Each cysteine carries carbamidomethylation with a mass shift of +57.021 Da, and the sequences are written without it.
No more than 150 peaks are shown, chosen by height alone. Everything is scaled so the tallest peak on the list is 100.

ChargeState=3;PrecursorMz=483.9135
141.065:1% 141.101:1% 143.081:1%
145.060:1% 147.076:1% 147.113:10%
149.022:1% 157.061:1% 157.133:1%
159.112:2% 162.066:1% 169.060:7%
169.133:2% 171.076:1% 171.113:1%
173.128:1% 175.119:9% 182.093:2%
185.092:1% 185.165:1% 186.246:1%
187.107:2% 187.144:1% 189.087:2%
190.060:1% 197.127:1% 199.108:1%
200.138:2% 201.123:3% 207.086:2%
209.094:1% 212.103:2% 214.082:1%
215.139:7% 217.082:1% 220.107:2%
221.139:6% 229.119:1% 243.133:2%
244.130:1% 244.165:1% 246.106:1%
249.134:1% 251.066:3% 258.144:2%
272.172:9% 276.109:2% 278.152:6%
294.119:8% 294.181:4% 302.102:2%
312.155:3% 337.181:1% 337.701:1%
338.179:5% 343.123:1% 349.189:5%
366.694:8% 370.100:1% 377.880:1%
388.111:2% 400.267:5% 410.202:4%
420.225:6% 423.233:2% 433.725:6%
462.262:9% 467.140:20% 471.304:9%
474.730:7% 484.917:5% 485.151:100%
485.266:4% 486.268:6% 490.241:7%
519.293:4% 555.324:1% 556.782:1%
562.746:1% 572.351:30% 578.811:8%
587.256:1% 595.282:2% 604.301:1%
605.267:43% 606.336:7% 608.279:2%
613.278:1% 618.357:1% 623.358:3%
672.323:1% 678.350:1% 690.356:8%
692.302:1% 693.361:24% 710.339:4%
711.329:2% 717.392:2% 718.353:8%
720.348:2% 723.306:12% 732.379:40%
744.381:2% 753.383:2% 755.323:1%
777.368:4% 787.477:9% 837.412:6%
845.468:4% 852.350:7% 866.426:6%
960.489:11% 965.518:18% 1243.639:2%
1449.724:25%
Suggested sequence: LESM[Oxidation]QLELDSLR
Confidence in the match: favoured
Observed mass: 1448.719 Da
What each peak is:
175.119 y_1
215.139 a_2
243.133 b_2
312.155 b_3-18
366.694 y_6^2+
423.233 y_7^2+
587.256 b_5-18
604.301 y_10^2+
605.267 b_5
718.353 b_6
732.379 y_6
845.468 y_7
960.489 b_8
1449.724 p

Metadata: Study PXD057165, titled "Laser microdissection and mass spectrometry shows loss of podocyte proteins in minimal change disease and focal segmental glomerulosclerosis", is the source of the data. Source organism: Homo sapiens. Experimental condition: material: kidney glomeruli (laser-microdissected, FFPE biopsy); clinical group: control (time zero kidney transplant). Digested with trypsin. Instrument used: Q Exactive.